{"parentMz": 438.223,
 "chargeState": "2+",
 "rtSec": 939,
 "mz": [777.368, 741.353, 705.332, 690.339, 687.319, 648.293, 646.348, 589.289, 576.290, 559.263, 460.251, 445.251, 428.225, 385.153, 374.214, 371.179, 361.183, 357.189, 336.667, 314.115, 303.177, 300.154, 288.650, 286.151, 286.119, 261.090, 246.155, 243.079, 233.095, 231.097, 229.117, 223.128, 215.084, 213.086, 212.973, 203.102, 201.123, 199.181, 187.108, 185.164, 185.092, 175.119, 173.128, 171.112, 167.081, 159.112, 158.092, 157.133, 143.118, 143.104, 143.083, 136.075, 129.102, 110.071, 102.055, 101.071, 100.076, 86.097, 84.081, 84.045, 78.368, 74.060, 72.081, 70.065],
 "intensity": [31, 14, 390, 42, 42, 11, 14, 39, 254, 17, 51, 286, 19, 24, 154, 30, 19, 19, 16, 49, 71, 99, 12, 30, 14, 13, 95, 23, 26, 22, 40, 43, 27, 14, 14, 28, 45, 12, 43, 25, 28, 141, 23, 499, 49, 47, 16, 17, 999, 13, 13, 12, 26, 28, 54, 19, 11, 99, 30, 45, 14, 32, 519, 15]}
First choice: AVEMAAQR (secure)
Molecular formula: C35H62N12O12S
Calculated mass: 874.4331 Da
Bonds covered: 6 of 7
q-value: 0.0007
Taxon: Bos taurus
Precursor neutral mass: 874.431 Da
Order not shown by the fragments: A1-V2
What each peak is: 143.118 is a2, 72.081 is Imm-V, 171.112 is b2, 705.332 is y6, 445.251 is y4, 576.290 is y5, 374.214 is y3, 175.119 is y1, 300.154 is b3, 303.177 is y2, 102.055 is Imm-E, 201.123 is internal VE-CO, 84.045 is Imm-E-H2O, 223.128 is y4++, 687.319 is y6-H2O, 229.117 is internal VE, 286.151 is y2-NH3, 233.095 is internal EM-CO, 243.079 is internal EM-H2O, 428.225 is y4-NH3, 101.071 is Imm-Q, 357.189 is y3-NH3, 559.263 is y5-NH3, 158.092 is y1-NH3, 261.090 is internal EM, 143.083 is internal AA, 288.650 is y5++
Further peaks fit a co-eluting peptide: VSTEVDAR (2+, m/z 438.72): 187.108 is b2, 246.155 is y2, 361.183 is y3, 460.251 is y4, 589.289 is y5, 690.339 is y6, 777.368 is y7

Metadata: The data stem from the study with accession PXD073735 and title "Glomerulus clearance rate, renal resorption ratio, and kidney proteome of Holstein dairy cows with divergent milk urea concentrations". Source species: Bos taurus. The sample: strain: German Holstein; material: kidney cortex and medulla; medium: total mixed ration, 15% crude protein. Digestion: trypsin. Source instrument: Q Exactive HF.